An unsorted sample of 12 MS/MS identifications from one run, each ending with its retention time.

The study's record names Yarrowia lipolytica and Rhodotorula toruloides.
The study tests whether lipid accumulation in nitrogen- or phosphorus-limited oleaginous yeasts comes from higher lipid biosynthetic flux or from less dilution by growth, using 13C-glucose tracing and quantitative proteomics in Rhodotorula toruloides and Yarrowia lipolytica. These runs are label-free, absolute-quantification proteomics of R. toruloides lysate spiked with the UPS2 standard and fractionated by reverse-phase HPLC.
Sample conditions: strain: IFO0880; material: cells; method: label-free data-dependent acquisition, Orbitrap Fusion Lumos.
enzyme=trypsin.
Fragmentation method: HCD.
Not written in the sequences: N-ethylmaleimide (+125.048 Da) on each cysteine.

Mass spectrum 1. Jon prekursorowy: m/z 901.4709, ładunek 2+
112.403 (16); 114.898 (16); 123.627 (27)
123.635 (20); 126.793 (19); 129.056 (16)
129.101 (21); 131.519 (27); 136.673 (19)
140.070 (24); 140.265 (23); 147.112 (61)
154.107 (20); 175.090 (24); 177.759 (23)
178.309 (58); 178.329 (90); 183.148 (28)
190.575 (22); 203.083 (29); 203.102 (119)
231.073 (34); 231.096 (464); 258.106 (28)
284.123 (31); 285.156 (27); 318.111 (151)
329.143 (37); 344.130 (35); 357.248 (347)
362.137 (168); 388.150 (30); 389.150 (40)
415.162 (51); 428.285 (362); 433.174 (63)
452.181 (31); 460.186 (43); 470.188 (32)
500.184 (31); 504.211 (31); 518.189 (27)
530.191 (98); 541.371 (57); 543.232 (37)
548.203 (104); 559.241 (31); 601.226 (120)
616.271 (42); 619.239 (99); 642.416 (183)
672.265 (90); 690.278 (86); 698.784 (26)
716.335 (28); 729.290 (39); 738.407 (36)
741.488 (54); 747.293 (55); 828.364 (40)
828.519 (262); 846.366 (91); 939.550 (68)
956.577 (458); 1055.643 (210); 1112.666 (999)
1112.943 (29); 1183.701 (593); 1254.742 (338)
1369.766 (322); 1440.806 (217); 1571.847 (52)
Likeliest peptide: TEMADAAGVQSVTIAPIK
Certainty: high, 99%
Peaks accounted for: 1112.666 = y11, 1183.701 = y12, 231.096 = b2, 956.577 = y9, 428.285 = y4, 357.248 = y3, 1254.742 = y13, 1369.766 = y14, 828.519 = y8, 1440.806 = y15, 1055.643 = y10, 642.416 = y6, 362.137 = b3, 318.111 = int. MAD, 601.226 = b6-H2O, 203.102 = a2, 548.203 = b5, 619.239 = b6, 530.191 = b5-H2O, 846.366 = b9, 672.265 = b7-H2O, 690.278 = b7, 939.550 = y9-NH3, 433.174 = b4, 147.112 = y1, 541.371 = y5, 747.293 = b8, 741.488 = y7, 1571.847 = y16, 415.162 = b4-H2O, 828.364 = b9-H2O, 389.150 = int. MADA, 729.290 = b8-H2O, 329.143 = int. ADAA, 344.130 = b3-H2O, 203.083 = int. MA, 258.106 = int. ADA, 285.156 = int. GVQ, 175.090 = int. MA-CO, 129.101 = y1-H2O
Recorded at 63.5 min

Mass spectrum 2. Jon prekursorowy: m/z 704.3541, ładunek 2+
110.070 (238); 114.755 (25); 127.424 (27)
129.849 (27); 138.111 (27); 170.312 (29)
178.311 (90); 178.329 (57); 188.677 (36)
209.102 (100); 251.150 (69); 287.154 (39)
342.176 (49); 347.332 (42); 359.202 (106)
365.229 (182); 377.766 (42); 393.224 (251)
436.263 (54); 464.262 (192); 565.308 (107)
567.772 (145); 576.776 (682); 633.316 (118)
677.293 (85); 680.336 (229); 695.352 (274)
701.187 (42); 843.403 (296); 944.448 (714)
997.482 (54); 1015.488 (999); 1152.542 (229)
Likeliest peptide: AALHATYGYTPSR
Certainty: high, 99%
Peaks accounted for: 1015.488 = y9, 944.448 = y8, 576.776 = y10^2+, 843.403 = y7, 695.352 = parent-H2O^2+, 393.224 = b4, 110.070 = Imm-H, 680.336 = y6, 1152.542 = y10, 464.262 = b5, 365.229 = a4, 567.772 = y10-H2O^2+, 633.316 = y11^2+, 565.308 = b6, 359.202 = y3, 209.102 = int. HA, 251.150 = int. LH, 436.263 = a5, 997.482 = y9-H2O, 342.176 = y3-NH3
Recorded at 30.7 min

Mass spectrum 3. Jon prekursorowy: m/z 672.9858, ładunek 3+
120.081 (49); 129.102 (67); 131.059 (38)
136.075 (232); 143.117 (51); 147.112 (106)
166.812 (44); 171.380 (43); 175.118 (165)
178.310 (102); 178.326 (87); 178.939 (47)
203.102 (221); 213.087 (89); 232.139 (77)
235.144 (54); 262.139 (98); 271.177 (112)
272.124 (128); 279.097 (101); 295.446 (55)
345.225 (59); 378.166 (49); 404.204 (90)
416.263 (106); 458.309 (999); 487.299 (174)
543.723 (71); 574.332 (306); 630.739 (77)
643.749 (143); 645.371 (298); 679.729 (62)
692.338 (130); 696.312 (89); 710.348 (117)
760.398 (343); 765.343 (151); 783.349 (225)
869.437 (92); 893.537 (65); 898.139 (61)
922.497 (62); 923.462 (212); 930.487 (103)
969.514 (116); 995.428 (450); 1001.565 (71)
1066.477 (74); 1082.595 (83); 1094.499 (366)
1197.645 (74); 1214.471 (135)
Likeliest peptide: DLHAQMSPDVYDASAALGR
Certainty: high, 99%
Peaks accounted for: 995.428 = b9, 1094.499 = b10, 760.398 = y8, 574.332 = y6, 645.371 = y7, 136.075 = Imm-Y, 783.349 = b7, 923.462 = y9, 487.299 = y5, 175.118 = y1, 765.343 = b7-H2O, 416.263 = y4, 279.097 = int. YD, 213.087 = int. PD, 696.312 = b6, 232.139 = y2, 345.225 = y3, 378.166 = int. DVY
Recorded at 60.9 min

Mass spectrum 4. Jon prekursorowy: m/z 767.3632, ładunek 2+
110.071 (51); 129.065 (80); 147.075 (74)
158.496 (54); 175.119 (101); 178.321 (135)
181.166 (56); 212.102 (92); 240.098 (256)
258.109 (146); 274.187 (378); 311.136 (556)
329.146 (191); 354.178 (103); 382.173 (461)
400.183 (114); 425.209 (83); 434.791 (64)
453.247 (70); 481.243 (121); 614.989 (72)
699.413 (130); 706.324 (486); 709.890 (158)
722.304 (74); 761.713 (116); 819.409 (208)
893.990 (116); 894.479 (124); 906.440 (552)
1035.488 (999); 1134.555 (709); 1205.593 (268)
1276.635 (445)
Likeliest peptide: EQAAVESLGEMDVR
Certainty: high, 99%
Peaks accounted for: 1035.488 = y9, 1134.555 = y10, 311.136 = b3-H2O, 906.440 = y8, 706.324 = y6, 382.173 = b4-H2O, 1276.635 = y12, 274.187 = y2, 1205.593 = y11, 240.098 = b2-H2O, 819.409 = y7, 329.146 = b3, 258.109 = b2, 481.243 = b5-H2O, 400.183 = b4, 175.119 = y1
Recorded at 54.0 min

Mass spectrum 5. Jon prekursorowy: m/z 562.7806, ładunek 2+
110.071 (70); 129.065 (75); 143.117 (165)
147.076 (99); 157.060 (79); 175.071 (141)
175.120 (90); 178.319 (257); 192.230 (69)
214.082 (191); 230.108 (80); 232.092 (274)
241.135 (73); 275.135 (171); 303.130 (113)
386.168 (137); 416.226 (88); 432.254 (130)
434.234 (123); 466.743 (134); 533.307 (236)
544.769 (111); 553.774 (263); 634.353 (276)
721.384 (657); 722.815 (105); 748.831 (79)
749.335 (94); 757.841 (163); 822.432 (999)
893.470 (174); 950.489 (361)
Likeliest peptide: SSGATSTTGSIR
Certainty: high, 99%
Peaks accounted for: 822.432 = y8, 721.384 = y7, 950.489 = y10, 634.353 = y6, 232.092 = b3, 553.774 = parent-H2O^2+, 533.307 = y5, 214.082 = b3-H2O, 893.470 = y9, 275.135 = a4, 175.071 = b2, 386.168 = b5-H2O, 466.743 = y10-H2O^2+, 432.254 = y4, 303.130 = b4, 147.076 = a2, 175.120 = y1, 157.060 = b2-H2O, 129.065 = int. GA
Recorded at 16.2 min

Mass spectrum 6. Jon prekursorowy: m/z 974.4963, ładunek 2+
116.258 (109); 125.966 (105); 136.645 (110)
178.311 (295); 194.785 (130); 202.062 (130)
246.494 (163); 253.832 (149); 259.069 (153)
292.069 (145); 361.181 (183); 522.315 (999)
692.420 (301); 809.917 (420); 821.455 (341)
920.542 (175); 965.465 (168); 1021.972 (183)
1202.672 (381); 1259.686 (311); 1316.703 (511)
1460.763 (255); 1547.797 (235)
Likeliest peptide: ISEASGSGGPNAVEGLPHLR
Certainty: high, 99%
Peaks accounted for: 522.315 = y4, 1316.703 = y13, 809.917 = y17^2+, 1202.672 = y11, 821.455 = y7, 1259.686 = y12, 692.420 = y6, 1460.763 = y15, 1547.797 = y16, 920.542 = y8
Recorded at 50.7 min

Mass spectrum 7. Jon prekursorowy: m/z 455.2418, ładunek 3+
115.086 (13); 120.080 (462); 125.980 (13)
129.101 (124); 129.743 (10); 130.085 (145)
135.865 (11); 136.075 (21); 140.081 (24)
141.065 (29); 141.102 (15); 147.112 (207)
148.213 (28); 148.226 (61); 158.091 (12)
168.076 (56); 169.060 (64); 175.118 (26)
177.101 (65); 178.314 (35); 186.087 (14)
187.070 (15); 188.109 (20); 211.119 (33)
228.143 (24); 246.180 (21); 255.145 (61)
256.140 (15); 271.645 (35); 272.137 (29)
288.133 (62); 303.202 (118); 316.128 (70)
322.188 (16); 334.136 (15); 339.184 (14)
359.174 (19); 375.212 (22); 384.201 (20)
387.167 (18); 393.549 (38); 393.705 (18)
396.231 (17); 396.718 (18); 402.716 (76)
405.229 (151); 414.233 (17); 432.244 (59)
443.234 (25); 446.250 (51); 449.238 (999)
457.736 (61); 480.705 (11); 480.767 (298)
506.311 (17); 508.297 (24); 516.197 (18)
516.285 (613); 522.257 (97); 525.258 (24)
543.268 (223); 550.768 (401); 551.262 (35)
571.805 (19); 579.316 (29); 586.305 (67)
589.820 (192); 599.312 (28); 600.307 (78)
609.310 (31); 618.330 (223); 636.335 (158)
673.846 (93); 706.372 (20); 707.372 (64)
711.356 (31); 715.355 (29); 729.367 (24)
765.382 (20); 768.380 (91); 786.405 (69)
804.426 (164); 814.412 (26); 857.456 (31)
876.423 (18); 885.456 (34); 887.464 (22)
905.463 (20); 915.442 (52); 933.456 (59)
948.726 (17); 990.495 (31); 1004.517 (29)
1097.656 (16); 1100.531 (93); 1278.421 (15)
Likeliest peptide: QGFARPAGFEGVK
Certainty: high, 99%
Peaks accounted for: 449.238 = parent-H2O^3+, 516.285 = y10^2+, 120.080 = Imm-F, 550.768 = b11-H2O^2+, 480.767 = y9^2+, 618.330 = y12^2+, 543.268 = b5-NH3, 147.112 = y1, 589.820 = y11^2+, 804.426 = y8, 636.335 = y6, 130.085 = y1-NH3, 129.101 = y1-H2O, 303.202 = y3, 522.257 = b10-H2O^2+, 1100.531 = b11-H2O, 768.380 = b8-NH3, 600.307 = b12-H2O^2+, 402.716 = y8^2+, 316.128 = b3-NH3, 707.372 = y7, 169.060 = b2-NH3, 457.736 = b9-H2O^2+, 432.244 = y4, 168.076 = b2-H2O, 915.442 = b9-NH3, 393.549 = y11^3+, 551.262 = b11-NH3^2+, 271.645 = b5-H2O^2+, 609.310 = b12^2+, 711.356 = b7-NH3, 579.316 = y5, 272.137 = b5-NH3^2+, 228.143 = int. AR, 375.212 = int. FAR, 246.180 = y2, 384.201 = b8-H2O^2+, 387.167 = b4-NH3, 414.233 = y4-H2O, 187.070 = int. EG, 186.087 = b2, 158.091 = a2
Recorded at 40.2 min

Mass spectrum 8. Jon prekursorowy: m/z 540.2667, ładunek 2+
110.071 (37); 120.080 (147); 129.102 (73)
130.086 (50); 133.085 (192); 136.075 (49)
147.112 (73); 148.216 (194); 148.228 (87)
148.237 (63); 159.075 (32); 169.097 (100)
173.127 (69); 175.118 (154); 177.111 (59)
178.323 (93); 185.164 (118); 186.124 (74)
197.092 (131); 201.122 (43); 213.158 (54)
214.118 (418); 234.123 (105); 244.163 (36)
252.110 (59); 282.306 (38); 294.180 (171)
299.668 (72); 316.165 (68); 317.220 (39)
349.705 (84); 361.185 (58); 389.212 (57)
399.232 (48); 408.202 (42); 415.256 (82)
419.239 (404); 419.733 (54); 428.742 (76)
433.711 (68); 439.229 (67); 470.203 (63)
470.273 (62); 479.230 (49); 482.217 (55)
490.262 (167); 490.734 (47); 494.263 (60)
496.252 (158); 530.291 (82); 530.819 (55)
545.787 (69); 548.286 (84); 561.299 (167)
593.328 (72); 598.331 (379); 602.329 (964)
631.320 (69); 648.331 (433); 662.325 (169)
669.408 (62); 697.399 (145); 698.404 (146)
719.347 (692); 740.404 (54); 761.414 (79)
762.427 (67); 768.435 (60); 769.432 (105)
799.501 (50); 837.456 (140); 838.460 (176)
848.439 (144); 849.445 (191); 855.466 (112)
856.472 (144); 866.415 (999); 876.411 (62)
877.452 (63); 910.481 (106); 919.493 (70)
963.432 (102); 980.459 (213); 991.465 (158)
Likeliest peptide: VNFGNEPFR
Certainty: high, 99%
Peaks accounted for: 866.415 = y7, 719.347 = y6, 214.118 = b2, 419.239 = y3, 980.459 = y8, 662.325 = y5, 175.118 = y1, 120.080 = Imm-F, 197.092 = b2-NH3, 963.432 = y8-NH3, 548.286 = y4, 186.124 = a2, 433.711 = y7^2+, 361.185 = b3, 482.217 = y8-NH3^2+, 490.734 = y8^2+
Another precursor seems to contribute: RLEAQVASISATVDR [z=3] - 389.212 = y3, 399.232 = b3, 470.273 = b4, 490.262 = y4, 561.299 = y5, 598.331 = b5, 648.331 = y6, 697.399 = b6, 761.414 = y7, 768.435 = b7, 855.466 = b8
Recorded at 48.0 min

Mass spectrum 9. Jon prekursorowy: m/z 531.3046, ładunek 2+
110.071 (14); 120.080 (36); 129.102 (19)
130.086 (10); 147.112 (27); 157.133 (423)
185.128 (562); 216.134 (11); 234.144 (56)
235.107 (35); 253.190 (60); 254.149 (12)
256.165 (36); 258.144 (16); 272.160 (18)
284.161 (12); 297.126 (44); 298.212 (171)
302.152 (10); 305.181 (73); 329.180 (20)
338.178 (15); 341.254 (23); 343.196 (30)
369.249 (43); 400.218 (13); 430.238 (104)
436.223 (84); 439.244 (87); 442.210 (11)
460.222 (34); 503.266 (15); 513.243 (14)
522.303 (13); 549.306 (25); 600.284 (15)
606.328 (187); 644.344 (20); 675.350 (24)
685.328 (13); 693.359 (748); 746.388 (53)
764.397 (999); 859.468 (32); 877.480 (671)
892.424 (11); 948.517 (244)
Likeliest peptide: LAIASGLMASK
Certainty: high, 99%
Peaks accounted for: 764.397 = y8, 693.359 = y7, 877.480 = y9, 185.128 = b2, 157.133 = a2, 948.517 = y10, 606.328 = y6, 298.212 = b3, 430.238 = y9-H2O^2+, 439.244 = y9^2+, 436.223 = y4, 305.181 = y3, 234.144 = y2, 746.388 = y8-H2O, 369.249 = b4, 256.165 = int. AIA, 859.468 = y9-H2O, 343.196 = int. AIAS, 147.112 = y1, 549.306 = y5, 675.350 = y7-H2O, 341.254 = a4, 329.180 = int. IASG, 129.102 = y1-H2O, 272.160 = int. IAS, 258.144 = int. SGL, 338.178 = y7-H2O^2+, 522.303 = parent-H2O^2+, 254.149 = int. IAS-H2O, 216.134 = y2-H2O, 130.086 = y1-NH3, 302.152 = int. GLM
Recorded at 56.2 min

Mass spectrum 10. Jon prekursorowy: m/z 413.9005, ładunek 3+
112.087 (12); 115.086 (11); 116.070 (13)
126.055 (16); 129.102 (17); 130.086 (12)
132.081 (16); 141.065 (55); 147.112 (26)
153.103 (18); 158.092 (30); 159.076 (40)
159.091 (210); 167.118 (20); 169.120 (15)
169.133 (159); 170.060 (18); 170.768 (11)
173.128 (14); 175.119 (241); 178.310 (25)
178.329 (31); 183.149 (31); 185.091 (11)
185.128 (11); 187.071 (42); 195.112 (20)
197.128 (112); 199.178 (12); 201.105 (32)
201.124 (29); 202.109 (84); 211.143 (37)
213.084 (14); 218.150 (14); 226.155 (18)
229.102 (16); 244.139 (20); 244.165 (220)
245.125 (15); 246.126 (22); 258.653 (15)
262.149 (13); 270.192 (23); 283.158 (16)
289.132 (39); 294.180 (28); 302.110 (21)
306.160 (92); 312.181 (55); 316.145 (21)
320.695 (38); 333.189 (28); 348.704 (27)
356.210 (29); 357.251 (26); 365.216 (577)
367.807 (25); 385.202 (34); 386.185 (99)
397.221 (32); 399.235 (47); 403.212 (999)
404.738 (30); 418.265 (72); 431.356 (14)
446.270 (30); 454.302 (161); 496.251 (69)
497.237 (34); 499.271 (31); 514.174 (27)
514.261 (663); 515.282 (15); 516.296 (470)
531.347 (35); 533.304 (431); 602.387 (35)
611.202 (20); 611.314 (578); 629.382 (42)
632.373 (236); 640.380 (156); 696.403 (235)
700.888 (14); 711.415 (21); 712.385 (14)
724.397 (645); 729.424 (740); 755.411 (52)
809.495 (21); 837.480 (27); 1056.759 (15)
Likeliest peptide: RLEDPIIPMR
Certainty: high, 99%
Peaks accounted for: 403.212 = y3, 514.261 = b4, 724.397 = b6, 611.314 = b5, 516.296 = y4, 175.119 = y1, 696.403 = a6, 386.185 = y3-NH3, 306.160 = y2, 202.109 = y3^2+, 496.251 = b4-H2O, 399.235 = b3, 629.382 = y5, 289.132 = y2-NH3, 211.143 = int. PI, 385.202 = y3-H2O, 497.237 = b4-NH3, 201.105 = int. PM-CO, 183.149 = int. PI-CO, 499.271 = y4-NH3, 158.092 = y1-NH3, 837.480 = b7, 270.192 = b2, 229.102 = int. PM, 258.653 = y4^2+, 112.087 = Imm-R-NH3
Recorded at 52.6 min

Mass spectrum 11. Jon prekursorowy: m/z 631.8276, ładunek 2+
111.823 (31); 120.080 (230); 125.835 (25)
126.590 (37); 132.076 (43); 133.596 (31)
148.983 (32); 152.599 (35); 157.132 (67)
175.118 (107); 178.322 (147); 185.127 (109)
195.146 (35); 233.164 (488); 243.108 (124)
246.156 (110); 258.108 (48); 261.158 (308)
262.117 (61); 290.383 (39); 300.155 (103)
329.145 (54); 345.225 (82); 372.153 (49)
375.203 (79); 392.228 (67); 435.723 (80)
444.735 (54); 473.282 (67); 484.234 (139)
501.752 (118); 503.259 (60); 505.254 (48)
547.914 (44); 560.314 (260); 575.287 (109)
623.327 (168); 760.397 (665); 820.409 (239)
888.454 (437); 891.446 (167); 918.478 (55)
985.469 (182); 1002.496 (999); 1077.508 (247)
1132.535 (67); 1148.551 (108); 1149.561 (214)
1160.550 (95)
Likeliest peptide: IFNQEASQVAR
Certainty: high, 99%
Peaks accounted for: 1002.496 = y9, 760.397 = y7, 233.164 = a2, 888.454 = y8, 261.158 = b2, 560.314 = y5, 120.080 = Imm-F, 1149.561 = y10, 985.469 = y9-NH3, 243.108 = int. NQ, 501.752 = y9^2+, 246.156 = y2, 575.287 = y10^2+, 175.118 = y1, 345.225 = y3, 435.723 = y8-H2O^2+, 375.203 = b3, 473.282 = y4, 1132.535 = y10-NH3, 262.117 = int. FN, 503.259 = b4, 329.145 = int. QEA, 444.735 = y8^2+, 372.153 = int. NQE, 258.108 = int. QE
Another precursor seems to contribute: IADAASEVAESAK [z=2] - 185.127 = b2, 300.155 = b3, 820.409 = y8, 891.446 = y9, 1077.508 = y11
Recorded at 34.9 min

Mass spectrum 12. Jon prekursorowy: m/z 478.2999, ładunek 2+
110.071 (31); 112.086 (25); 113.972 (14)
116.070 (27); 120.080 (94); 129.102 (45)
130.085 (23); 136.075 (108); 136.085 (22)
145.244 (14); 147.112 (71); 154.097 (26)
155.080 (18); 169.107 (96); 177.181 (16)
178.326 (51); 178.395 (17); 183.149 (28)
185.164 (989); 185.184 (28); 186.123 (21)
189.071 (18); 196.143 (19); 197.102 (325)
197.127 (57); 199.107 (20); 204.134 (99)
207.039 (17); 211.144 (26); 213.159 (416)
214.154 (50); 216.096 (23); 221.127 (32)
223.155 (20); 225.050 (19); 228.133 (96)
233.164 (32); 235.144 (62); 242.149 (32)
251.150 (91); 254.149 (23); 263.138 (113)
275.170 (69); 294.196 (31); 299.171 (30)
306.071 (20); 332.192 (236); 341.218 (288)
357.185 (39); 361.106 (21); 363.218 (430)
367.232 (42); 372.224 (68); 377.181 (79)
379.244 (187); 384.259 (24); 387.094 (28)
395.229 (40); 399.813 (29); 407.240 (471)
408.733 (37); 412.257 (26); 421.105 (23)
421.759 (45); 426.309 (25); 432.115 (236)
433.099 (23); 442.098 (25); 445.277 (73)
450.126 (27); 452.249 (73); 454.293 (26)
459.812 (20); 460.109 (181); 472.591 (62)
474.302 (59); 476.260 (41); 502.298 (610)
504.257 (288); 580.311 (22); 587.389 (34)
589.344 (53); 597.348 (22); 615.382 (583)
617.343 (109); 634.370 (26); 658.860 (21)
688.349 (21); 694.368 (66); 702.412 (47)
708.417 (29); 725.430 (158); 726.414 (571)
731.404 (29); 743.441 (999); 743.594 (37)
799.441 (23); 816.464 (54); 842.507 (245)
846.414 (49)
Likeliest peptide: IVQLGLGAGK
Certainty: high, 99%
Peaks accounted for: 743.441 = y8, 185.164 = a2, 502.298 = y6, 615.382 = y7, 726.414 = y8-NH3, 213.159 = b2, 341.218 = b3, 842.507 = y9, 332.192 = y4, 204.134 = y2, 228.133 = int. VQ, 445.277 = y5, 147.112 = y1, 275.170 = y3, 372.224 = y8^2+, 214.154 = int. QL-CO, 129.102 = y1-H2O, 421.759 = y9^2+, 242.149 = int. QL, 299.171 = int. QLG, 412.257 = int. QLGL, 130.085 = y1-NH3, 186.123 = y2-H2O
Recorded at 47.9 min